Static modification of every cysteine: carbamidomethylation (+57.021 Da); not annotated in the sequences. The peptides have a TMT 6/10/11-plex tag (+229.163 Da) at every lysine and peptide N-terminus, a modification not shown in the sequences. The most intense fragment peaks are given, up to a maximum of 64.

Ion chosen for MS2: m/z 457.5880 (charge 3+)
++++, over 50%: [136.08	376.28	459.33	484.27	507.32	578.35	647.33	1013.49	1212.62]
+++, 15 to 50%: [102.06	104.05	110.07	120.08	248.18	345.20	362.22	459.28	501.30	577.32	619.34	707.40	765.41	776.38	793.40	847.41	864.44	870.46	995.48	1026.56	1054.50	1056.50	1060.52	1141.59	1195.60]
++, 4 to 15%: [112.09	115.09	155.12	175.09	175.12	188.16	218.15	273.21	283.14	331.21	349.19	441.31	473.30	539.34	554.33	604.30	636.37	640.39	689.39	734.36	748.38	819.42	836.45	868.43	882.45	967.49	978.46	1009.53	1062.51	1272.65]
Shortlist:
1) DRYEAMK (secure, 99%)
Molecular formula: C54[13C]8H101N13[15N]2O17S
Intensity explained: 60%
Bonds covered: 6 of 6
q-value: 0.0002
From protein: Probable malate:quinone oxidoreductase 2 (mqo2, P65424)
Location: 130-136
Protein's organism: Staphylococcus aureus
Fragment assignments: {"376.28": "y1", "507.32": "y2", "578.35": "y3", "707.40": "y4", "870.46": "y5", "1026.56": "y6", "345.20": "b1", "501.30": "b2", "793.40": "b4", "864.44": "b5", "995.48": "b6", "689.39": "y4-H2O", "1009.53": "y6-NH3", "484.27": "b2-NH3", "647.33": "b3-NH3", "776.38": "b4-NH3", "847.41": "b5-NH3", "978.46": "b6-NH3", "473.30": "a2", "636.37": "a3", "765.41": "a4", "836.45": "a5", "967.49": "a6", "102.06": "Imm-E", "104.05": "Imm-M", "112.09": "Imm-R-NH3", "136.08": "Imm-Y"}

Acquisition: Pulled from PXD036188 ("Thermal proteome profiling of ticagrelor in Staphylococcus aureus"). The sample was sourced from Staphylococcus aureus. Two-dimensional thermal proteome profiling (temperature and ticagrelor concentration) was used to find proteins whose stability or abundance changes when Staphylococcus aureus lysate or live cells are exposed to the antiplatelet drug ticagrelor. This was part of a study of drug combinations in Gram-positive bacteria, where ticagrelor synergised with cationic antibiotics. Experimental condition: tmt mix: ticagrelor doses and temperatures (2D thermal proteome profiling). Cleavage enzyme: trypsin. The peptides were measured on Q Exactive.